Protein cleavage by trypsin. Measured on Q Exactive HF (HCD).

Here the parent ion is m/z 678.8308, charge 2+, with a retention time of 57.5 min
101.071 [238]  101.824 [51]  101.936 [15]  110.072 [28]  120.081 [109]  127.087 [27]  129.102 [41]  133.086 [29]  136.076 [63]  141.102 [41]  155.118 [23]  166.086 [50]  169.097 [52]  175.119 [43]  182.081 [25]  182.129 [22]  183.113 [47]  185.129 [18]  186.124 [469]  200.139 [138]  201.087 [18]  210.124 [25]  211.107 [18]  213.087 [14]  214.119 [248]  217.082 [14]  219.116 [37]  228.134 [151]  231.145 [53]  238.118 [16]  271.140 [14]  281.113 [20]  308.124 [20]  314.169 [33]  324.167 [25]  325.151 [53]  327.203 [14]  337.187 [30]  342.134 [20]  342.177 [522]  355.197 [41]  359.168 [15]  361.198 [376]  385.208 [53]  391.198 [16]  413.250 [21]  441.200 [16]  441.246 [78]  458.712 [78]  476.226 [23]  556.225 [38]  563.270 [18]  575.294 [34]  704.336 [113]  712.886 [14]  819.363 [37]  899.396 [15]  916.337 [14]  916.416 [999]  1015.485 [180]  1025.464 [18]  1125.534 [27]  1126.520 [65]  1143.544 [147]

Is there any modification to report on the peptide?
No, none to report.

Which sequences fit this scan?
NVQVPDEVDWR (99%)

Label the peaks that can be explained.
916.416 y(7)+; 342.177 b(3)+; 186.124 a(2)+; 361.198 y(2)+; 214.119 b(2)+; 101.071 Q immonium; 1015.485 y(8)+; 228.134 int VQ; 1143.544 y(9)+; 200.139 int VQ-CO; 704.336 y(5)+; 458.712 y(7)++; 441.246 b(4)+; 1126.520 y(9)-NH3+; 325.151 b(3)-NH3+; 175.119 y(1)+; 556.225 int PDEVD; 819.363 y(6)+; 575.294 y(4)+; 1125.534 y(9)-H2O+; 324.167 b(3)-H2O+; 476.226 y(3)+; 413.250 a(4)+; 563.270 y(9)-H2O++; 441.200 int VPDE; 899.396 y(7)-NH3+; 327.203 int VQV; 213.087 int PD

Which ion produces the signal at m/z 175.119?
It is y(1)+ at m/z 175.119: the last residue (R), charge 1+.

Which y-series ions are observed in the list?
y1, y2, y3, y4, y5, y6, y7, y8 and y9.

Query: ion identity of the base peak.
m/z 916.416 is y(7)+: the last 7 residues (PDEVDWR), charge 1+.

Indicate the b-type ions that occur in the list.
b2, b3 and b4.